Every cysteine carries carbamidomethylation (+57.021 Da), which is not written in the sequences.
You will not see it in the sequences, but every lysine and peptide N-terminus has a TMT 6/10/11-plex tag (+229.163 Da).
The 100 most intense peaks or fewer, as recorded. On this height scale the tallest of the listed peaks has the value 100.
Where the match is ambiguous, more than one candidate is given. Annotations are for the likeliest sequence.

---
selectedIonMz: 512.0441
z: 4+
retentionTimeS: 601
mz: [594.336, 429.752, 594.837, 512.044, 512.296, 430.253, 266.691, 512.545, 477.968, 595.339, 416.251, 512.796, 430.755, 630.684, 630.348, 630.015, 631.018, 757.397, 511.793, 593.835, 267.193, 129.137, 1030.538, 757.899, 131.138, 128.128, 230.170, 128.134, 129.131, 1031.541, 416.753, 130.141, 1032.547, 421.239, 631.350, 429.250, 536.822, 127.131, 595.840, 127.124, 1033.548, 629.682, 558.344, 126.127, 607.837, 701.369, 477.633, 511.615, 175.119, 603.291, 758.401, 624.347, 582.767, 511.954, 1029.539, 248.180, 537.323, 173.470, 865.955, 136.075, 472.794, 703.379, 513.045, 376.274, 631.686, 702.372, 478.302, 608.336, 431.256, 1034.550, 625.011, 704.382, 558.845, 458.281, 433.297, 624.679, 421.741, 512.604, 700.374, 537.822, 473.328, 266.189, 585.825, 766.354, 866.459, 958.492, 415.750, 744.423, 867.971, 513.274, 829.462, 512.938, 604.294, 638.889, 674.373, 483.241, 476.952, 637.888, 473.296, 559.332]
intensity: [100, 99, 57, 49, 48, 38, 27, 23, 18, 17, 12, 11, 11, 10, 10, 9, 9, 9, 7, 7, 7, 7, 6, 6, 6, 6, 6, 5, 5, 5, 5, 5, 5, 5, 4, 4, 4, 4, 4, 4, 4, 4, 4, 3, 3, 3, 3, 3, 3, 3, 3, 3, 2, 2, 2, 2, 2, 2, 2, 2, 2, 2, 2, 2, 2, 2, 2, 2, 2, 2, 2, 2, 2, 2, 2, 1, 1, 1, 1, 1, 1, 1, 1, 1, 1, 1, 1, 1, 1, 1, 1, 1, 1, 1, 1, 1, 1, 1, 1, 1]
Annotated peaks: 594.34: b6 2+ | 429.75: y5 2+ | 594.84: b6 2+ iso1 | 512.04: parent 4+ | 512.30: parent 4+ iso1 | 430.25: y5 2+ iso1 | 266.69: y2 2+ | 512.55: parent 4+ iso2 | 595.34: b6 2+ iso2 | 416.25: b3 2+ | 512.80: parent 4+ iso3 | 430.76: y5 2+ iso2 | 757.40: b9 2+ | 267.19: y2 2+ iso1 | 129.14: reporter | 757.90: b9 2+ iso1 | 131.14: reporter | 128.13: reporter | 230.17: intact tag | 128.13: reporter | 129.13: reporter | 416.75: b3 2+ iso1 | 130.14: reporter | 421.24: y5-NH3 2+ | 536.82: b5 2+ | 127.13: reporter | 595.84: b6 2+ iso3 | 127.12: reporter | 126.13: reporter | 607.84: y8 2+ | 175.12: y1 | 758.40: b9 2+ iso2 | 624.35: b10 3+ | 537.32: b5 2+ iso1 | 472.79: b4 2+ | 608.34: y8 2+ iso1 | 431.26: y5 2+ iso3 | 625.01: b10 3+ iso2 | 624.68: b10 3+ iso1 | 421.74: y5-NH3 2+ iso1 | 537.82: b5 2+ iso2 | 585.83: b6-NH3 2+ | 744.42: y4-NH3 | 473.30: b4 2+ iso1
Plausible peptides:
  EKDLQDPNDKR	confident
Modifications: only the fixed ones
Formula: C79[13C]12H152N21[15N]3O28
Precursor mass error: -2.4 ppm
Backbone bonds with an ion: 6 of 10
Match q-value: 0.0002
Protein's organism: Chaetomium thermophilum
Residues whose order the peaks leave open: E1-D3, P7-D9

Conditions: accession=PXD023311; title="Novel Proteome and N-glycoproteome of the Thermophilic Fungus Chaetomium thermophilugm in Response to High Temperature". Sample organism: Thermochaetoides thermophila. Recorded for this sample: strain: CGMCC 3.17990; material: mycelium; medium: CCM medium; time: 3 days growth; temperature: 30, 50 and 55 °C mixed in one TMT set; fraction: 9. The protein sample was treated with trypsin for digestion. Acquisition: HCD on Q Exactive Plus.